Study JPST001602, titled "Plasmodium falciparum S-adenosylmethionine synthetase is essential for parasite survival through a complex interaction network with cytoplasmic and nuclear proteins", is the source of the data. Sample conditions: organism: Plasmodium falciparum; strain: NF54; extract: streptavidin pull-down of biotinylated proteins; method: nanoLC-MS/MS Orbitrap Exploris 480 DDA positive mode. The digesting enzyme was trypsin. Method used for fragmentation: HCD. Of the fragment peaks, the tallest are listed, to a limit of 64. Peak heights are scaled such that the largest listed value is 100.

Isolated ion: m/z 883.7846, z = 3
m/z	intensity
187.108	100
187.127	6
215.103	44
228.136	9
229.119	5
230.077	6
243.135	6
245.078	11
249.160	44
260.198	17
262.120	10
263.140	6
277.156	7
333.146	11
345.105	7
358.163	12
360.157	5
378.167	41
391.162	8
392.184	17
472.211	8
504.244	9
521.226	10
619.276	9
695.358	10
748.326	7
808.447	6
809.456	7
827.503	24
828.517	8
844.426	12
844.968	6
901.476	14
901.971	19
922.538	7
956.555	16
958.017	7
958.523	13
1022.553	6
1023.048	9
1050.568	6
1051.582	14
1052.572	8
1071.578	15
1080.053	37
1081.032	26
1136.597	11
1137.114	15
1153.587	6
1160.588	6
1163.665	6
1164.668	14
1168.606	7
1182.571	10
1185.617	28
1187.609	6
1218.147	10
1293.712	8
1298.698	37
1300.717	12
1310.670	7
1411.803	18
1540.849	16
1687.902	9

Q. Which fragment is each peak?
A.
ion	m/z
y_2	260.198
y_7	827.503
y_8	956.555
y_9	1071.578
y_10	1185.617
y_11	1298.698
y_12	1411.803
y_13	1540.849
y_14	1687.902
y_15^2	901.476
y_16^2	958.017
y_17^2	1022.553
y_18^2	1080.053
y_19^2	1136.597
b_2	215.103
b_3	378.167
y_10-NH3	1168.606
b_3-H2O	360.157
a_2	187.108
internal LN	228.136
internal ID	229.119
internal ND	230.077
internal EL	243.135
internal DE	245.078
internal YI-CO	249.160
internal NF	262.120
internal VY	263.140
internal YI	277.156
internal IDE	358.163
internal NFE	391.162
internal YID	392.184
internal YIDE	521.226
y_15^2 iso1	901.971
y_16^2 iso1	958.523
y_17^2 iso1	1023.048

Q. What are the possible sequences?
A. DVYIDELNFEILNDEPNKVELK 99%

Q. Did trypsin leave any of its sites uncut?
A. Yes: after K18 (1 in all).

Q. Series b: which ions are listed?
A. b2 and b3.